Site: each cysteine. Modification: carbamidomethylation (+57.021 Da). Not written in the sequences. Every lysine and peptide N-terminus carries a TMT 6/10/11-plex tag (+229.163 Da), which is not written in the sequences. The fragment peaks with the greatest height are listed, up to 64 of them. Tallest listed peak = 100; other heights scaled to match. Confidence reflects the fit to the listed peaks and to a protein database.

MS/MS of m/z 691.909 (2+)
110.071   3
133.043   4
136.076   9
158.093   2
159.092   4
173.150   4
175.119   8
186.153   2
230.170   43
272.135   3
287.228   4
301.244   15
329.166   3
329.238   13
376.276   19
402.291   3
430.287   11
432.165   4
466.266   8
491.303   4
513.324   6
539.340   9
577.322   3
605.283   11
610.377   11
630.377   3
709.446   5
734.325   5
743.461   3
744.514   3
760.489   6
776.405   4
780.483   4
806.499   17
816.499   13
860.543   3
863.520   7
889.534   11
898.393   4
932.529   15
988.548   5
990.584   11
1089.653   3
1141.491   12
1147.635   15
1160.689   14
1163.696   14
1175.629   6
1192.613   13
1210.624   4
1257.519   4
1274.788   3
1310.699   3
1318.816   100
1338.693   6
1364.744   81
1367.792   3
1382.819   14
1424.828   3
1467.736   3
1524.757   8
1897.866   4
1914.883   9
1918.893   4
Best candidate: VTM[+15.9949]PVAYK
ID confidence: 99%
Calculated mass: 1381.8045 Da
Bonds covered: 7 of 7
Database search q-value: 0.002
Protein's organism: Homo sapiens
Matched peaks: Imm-Y = 136.076; whole tag = 230.170; a1 = 301.244; b1 = 329.238; y1 = 376.276; a2 = 402.291; b2 = 430.287; b3-CH4SO = 513.324; y2 = 539.340; b3 = 577.322; y3 = 610.377; y4 = 709.446; b6-CH4SO = 780.483; y5 = 806.499; y6-CH4SO = 889.534; y7-CH4SO = 990.584; precursor = 1382.819

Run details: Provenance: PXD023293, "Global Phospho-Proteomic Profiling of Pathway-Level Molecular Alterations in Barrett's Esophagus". Origin (species): Homo sapiens. Conditions of this sample: material: esophageal biopsy; multiplexed: Barrett's esophagus, paired adjacent normal and non-Barrett's control biopsies. Proteins were subjected to digestion with trypsin. Instrument for these spectra: Q Exactive HF-X. Where isotope peaks gave a fragment's charge, it was converted to its singly charged m/z.